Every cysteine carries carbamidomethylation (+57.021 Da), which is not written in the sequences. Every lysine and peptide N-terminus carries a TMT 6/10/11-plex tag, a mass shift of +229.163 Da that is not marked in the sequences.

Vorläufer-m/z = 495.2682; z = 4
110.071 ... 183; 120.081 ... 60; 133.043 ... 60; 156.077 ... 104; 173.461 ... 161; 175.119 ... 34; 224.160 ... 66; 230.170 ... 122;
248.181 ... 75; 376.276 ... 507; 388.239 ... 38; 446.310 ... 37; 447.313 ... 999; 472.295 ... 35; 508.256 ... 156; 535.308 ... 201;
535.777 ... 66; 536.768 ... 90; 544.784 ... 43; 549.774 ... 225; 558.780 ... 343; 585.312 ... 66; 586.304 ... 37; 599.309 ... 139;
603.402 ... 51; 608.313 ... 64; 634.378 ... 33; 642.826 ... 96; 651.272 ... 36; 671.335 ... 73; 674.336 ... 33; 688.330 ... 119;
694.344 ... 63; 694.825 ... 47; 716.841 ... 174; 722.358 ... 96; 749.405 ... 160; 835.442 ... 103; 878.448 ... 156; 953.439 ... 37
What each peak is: 376.276: y1, 447.313: y2, 224.160: y2(2+), 603.402: y4, 388.239: b2, 535.308: b3, 634.378: b4, 749.405: b5, 878.448: b6, 508.256: b7(2+), 558.780: b8(2+), 608.313: b9(2+), 688.330: b10(2+), 716.841: b11(2+), 549.774: b8-H2O(2+), 599.309: b9-H2O(2+), 110.071: H immonium, 120.081: F immonium, 133.043: C(cam) immonium, 230.170: intact tag
Proposed peptides:
  ASFVDEHTVCGVAK - 0.99
Modifications: only the fixed ones; Elemental formula: C81[13C]8H142N20[15N]2O26S; Theoretical neutral mass: 1977.0395 Da; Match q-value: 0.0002; From protein: Thioredoxin reductase 2, mitochondrial (TXNRD2, Q9NNW7); Protein positions: 159-172; Protein's organism: Homo sapiens; Measured neutral mass: 1977.044 Da; Residues the ladder does not order: A1-S2

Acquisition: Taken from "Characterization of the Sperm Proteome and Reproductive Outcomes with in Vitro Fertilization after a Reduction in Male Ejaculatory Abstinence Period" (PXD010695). The sample was prepared from Homo sapiens. Recorded for this sample: material: sperm from semen; clinical group: normal. The protease used was trypsin. Acquired on Orbitrap Fusion with HCD.